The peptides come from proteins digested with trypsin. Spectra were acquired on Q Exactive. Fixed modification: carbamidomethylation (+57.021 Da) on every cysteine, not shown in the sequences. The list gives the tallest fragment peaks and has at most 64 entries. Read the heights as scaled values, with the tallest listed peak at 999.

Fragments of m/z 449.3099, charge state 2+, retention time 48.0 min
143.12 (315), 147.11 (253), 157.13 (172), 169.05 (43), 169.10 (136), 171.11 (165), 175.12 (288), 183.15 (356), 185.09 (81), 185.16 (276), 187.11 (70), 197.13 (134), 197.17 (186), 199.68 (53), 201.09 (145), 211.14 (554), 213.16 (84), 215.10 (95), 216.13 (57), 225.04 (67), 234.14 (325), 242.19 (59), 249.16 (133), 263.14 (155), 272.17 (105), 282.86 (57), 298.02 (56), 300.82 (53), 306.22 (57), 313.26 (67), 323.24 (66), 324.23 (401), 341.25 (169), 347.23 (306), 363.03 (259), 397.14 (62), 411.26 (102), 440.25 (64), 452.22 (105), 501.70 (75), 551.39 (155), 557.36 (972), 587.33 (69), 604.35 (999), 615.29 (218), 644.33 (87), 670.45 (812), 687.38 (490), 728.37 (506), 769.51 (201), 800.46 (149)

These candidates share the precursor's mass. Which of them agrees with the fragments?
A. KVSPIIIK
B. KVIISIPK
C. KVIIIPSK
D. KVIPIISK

Answer: D

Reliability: 0.99
Peak annotations:
y1	147.11
b2-NH3	211.14
y2-H2O	216.13
y2	234.14
a3	313.26
b3-H2O	323.24
b3-NH3	324.23
b3	341.25
y3	347.23
internal PIIS	411.26
b5	551.39
y5	557.36
y6	670.45
y7	769.51